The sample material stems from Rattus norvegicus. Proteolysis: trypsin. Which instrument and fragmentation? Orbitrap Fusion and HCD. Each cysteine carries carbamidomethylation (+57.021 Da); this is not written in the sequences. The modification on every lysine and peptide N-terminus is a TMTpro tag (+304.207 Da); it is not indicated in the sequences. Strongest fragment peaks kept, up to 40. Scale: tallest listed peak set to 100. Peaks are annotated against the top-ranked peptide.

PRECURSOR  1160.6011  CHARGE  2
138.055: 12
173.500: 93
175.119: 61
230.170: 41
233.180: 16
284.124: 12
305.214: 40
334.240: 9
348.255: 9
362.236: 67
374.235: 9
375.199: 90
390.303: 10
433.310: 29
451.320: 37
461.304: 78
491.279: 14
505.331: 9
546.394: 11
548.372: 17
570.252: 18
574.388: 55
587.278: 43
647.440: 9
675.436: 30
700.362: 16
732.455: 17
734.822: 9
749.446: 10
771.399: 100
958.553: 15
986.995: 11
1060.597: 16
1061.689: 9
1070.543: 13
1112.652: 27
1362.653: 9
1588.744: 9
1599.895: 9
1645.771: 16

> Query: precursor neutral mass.
2319.188 Da; that is (m/z − 1.00728) times 2.

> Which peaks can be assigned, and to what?
771.399 (y7) | 375.199 (y3) | 461.304 (b2) | 362.236 (b1) | 175.119 (y1) | 574.388 (b3) | 587.278 (y5) | 305.214 (tag ion) | 675.436 (b4) | 433.310 (a2) | 570.252 (y5-17) | 732.455 (b5) | 1645.771 (y15) | 700.362 (y6) | 958.553 (b7) | 1070.543 (y10) | 284.124 (int. GPE) | 546.394 (a3) | 1362.653 (y12) | 1588.744 (y14) | 334.240 (a1) | 647.440 (a4)

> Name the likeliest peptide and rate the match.
GVLTGPEYEALDALPDAER 0.99

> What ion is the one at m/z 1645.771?
The peak at m/z 1645.771 belongs to y15, i.e. the last 15 residues (GPEYEALDALPDAER), charge 1+.

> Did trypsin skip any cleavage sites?
None present.